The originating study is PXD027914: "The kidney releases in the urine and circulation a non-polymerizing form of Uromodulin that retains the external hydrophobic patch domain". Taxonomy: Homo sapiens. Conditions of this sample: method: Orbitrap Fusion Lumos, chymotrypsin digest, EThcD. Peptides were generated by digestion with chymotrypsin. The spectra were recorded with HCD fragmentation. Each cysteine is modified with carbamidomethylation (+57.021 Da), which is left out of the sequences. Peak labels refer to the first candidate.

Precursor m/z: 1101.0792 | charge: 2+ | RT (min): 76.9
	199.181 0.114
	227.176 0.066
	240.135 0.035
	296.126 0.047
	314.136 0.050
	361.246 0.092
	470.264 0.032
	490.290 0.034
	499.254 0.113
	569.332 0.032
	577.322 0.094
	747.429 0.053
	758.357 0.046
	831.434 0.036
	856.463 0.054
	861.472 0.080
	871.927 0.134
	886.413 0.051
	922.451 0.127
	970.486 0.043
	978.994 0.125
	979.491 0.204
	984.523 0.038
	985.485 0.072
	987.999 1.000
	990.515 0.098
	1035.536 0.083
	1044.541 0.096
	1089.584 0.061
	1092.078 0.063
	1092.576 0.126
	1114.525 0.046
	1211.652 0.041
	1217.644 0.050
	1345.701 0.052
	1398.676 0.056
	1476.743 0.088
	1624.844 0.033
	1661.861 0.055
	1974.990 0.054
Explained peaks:
mz,ion
361.25,y3 +KTL
490.29,y4 +E
577.32,y5 +S
747.43,y7 +GL
861.47,y8 +N
990.52,y9 +E
1089.58,y10 +V
1217.64,y11 +Q
1345.70,y12 +Q
1476.74,y13 +M
1661.86,y15 +GK
831.43,y15++
1974.99,y18 +PSE
988.00,y18++
1044.54,y19++ +L
227.18,b2 +IL
856.46,b8
984.52,b9 +Q
1211.65,b11 +QV
1624.84,b15
1035.54,b19++
978.99,y18-H2O++
979.49,y18-NH3++
199.18,a2
1092.08,prec-H2O++
1092.58,prec-NH3++
296.13,int. PSE-H2O
314.14,int. PSE
499.25,int. PSEGK
Sequence: ILPSEGKMQQVENGLSEKTL
Posterior probability: 0.99
Modified residues: none | Molecular formula: C94H161N25O33S | Monoisotopic mass: 2200.1409 Da | Matched intensity: 82% | Backbone bonds with an ion: 14 of 19 | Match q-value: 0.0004 | From protein: Plasma serine protease inhibitor (SERPINA5, P05154) | Species: Homo sapiens